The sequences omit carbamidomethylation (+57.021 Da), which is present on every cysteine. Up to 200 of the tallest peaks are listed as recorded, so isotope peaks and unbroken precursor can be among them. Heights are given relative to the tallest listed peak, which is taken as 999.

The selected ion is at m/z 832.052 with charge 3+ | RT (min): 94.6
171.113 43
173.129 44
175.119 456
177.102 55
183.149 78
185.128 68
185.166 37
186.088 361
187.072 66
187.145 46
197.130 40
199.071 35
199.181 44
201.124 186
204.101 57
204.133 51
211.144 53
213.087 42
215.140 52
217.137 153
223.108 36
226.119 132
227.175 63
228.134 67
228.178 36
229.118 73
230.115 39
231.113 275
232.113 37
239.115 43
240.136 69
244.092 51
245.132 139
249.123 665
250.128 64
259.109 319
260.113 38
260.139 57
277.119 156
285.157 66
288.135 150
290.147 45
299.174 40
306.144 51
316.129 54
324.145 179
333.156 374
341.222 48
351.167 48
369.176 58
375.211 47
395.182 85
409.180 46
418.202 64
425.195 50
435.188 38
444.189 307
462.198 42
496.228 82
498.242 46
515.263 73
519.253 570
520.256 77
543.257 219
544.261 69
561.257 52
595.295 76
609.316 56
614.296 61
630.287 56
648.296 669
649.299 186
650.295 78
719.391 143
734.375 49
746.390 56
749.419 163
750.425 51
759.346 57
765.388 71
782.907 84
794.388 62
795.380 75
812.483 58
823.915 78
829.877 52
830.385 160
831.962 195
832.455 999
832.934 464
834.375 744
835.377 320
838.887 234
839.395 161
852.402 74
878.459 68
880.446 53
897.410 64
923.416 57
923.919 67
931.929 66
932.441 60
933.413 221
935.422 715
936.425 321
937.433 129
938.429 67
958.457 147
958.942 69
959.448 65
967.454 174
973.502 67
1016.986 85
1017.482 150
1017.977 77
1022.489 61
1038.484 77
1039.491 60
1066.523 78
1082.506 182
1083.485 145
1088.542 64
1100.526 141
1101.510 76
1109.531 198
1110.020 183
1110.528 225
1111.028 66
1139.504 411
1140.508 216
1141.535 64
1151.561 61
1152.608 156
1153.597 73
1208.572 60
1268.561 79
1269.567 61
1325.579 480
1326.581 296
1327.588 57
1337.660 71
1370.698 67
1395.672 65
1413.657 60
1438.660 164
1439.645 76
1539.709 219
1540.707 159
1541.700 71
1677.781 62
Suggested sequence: EFGQVAWHTLGEGFTWETQDR (confident, 99%)
Modifications: none
Elemental formula: C113H156N30O35
Calculated monoisotopic mass: 2493.1349 Da
Share of listed intensity explained: 60%
Bonds covered: 17 of 20
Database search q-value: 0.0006
Precursor neutral mass: 2493.134 Da
Residues whose order the peaks leave open: E1-F2, G3-Q4, G13-F14
Peaks accounted for: y6 (834.38); y7 (935.42); y5 (648.30); a2 (249.12); y4 (519.25); y11 (1325.58); y1 (175.12); y9 (1139.50); int. FGQ (333.16); int. GQ (186.09); y7 13C (936.43); y6 13C (835.38); b2-H2O (259.11); b4-H2O (444.19); y11 13C (1326.58); y14^2 (838.89); b5-H2O (543.26); y13 (1539.71); y9 13C (1140.51); y5 13C (649.30); int. WH (324.15); y16^2 (967.45); y12 (1438.66); y14^2 13C (839.40); y13 13C (1540.71); b2 (277.12); y17^2 13C (1017.48); int. TW (288.14); y7 13C2 (937.43); int. AWH (395.18); y17^2 (1016.99); int. AWHT (496.23); y10 (1268.56); y4 13C (520.26); y17^2 13C2 (1017.98); b9-H2O (1038.48); y13 13C2 (1541.70); y16-NH3^2 (958.94); b5-H2O 13C (544.26); int. QV (228.13); y15-NH3^2 13C (923.92); y7 13C3 (938.43); int. GE (187.07); y15^2 (931.93); int. GQV (285.16); y16-NH3^2 13C (959.45); y3 (418.20); a2 13C (250.13); b6-H2O (614.30); b10-H2O (1151.56); y10 13C (1269.57); b9-H2O 13C (1039.49); y11 13C2 (1327.59); int. TW-CO (260.14); y15-NH3^2 (923.42); y5-H2O (630.29); b3-H2O (316.13); int. TL (215.14); y14-H2O^2 (829.88); int. QD (244.09); a3 (306.14); int. WHT (425.20); y6-NH3^2 (409.18); int. TL-CO (187.15); y2 (290.15); int. VA (171.11); int. HT (239.12); b4 (462.20); int. TL-H2O (197.13); int. QVA (299.17); int. TQ (230.12); int. EGFT (435.19); b2-H2O 13C (260.11)

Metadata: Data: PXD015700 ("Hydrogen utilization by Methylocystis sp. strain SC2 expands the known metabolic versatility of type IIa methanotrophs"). This one is from Methylocystis hydrogenophila. The digesting enzyme was trypsin. The experiment used Q Exactive as its mass spectrometer.